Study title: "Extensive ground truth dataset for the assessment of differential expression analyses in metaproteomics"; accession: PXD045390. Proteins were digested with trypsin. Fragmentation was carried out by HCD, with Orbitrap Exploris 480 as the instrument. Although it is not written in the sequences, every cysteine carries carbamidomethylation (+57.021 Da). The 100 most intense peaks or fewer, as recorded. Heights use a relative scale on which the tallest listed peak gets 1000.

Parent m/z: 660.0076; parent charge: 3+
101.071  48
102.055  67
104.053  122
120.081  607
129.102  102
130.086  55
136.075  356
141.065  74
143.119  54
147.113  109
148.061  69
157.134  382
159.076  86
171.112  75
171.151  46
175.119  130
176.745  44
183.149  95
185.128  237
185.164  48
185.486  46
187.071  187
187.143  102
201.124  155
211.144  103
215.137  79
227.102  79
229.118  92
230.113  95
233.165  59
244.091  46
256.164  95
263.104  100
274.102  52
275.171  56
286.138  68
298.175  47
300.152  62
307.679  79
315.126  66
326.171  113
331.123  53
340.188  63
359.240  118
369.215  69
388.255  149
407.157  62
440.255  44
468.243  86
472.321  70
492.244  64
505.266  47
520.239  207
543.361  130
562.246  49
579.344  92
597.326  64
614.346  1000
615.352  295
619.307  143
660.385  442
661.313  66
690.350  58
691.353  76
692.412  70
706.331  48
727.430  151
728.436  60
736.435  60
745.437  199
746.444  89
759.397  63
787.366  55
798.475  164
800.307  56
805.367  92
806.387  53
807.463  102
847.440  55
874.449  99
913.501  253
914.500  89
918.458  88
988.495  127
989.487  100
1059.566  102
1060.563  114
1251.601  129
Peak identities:
immonium Q	101.071
immonium E	102.055
immonium F	120.081
y1-H2O+	129.102
y1-NH3+	130.086
immonium Y	136.075
internal-GL-CO	143.119
y1+	147.113
internal-AL-CO	157.134
a2+	159.076
internal-GL	171.112
internal-LP-CO	183.149
internal-AL	185.128
b2+	187.071
internal-DL-CO	201.124
internal-LP	211.144
internal-PE	227.102
internal-DL	229.118
internal-FD	263.104
y2+	275.171
internal-VAD	286.138
internal-ADL	300.152
y5++	307.679
internal-LPE	340.188
y3+	388.255
b4+	407.157
internal-PELQ	468.243
a5+	492.244
b5+	520.239
y5-NH3+	597.326
y5+	614.346
y5+ M+1	615.352
b6+	619.307
b7+	690.350
y6+	727.430
y6+ M+1	728.436
b8-H2O+	787.366
y7+	798.475
b8+	805.367
y8+	913.501
y8+ M+1	914.500
b9+	918.458
y9+	1060.563
b12+	1251.601
Putative peptide: ADYGLVADLFDALPELQK - very strong
PTMs: none
Calculated monoisotopic mass: 1977.0095 Da
Precursor mass error: -4.3 ppm
Explained intensity: 64%
Bonds covered: 14 of 17
Specificity: one end was not made by the enzyme